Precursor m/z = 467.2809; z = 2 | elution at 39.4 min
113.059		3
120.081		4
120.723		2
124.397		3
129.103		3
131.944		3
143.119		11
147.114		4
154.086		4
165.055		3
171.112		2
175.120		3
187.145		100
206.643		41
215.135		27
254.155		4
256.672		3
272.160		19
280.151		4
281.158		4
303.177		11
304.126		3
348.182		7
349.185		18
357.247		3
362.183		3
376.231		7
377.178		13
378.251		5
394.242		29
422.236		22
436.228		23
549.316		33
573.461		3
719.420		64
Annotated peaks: 175.120 is y1; 436.228 is y4; 549.316 is y5; 719.420 is y7; 215.135 is b2; 272.160 is b3; 362.183 is y3-NH3; 254.155 is b3-H2O; 187.145 is a2; 143.119 is internal-LG-CO; 171.112 is internal-LG; 120.081 is imm. F
Interpretation: TLGIIGFGR
Probability: 99%
PTMs: none; Formula: C43H72N12O11; Calculated monoisotopic mass: 932.5444 Da; Error: +3.1 ppm; Matched intensity: 60%; Backbone bonds with an ion: 5 of 8; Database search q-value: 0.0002; From protein: Phosphoglycerate dehydrogenase (PF1394, Q8U135); Location: 141-149; Observed mass: 932.547 Da; Order not fixed by the main ion series: T1-L2, G6-G8

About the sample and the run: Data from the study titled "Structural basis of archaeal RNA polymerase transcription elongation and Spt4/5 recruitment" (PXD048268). Origin (species): Pyrococcus furiosus. Digest: trypsin. Instrument for these spectra: Q Exactive HF.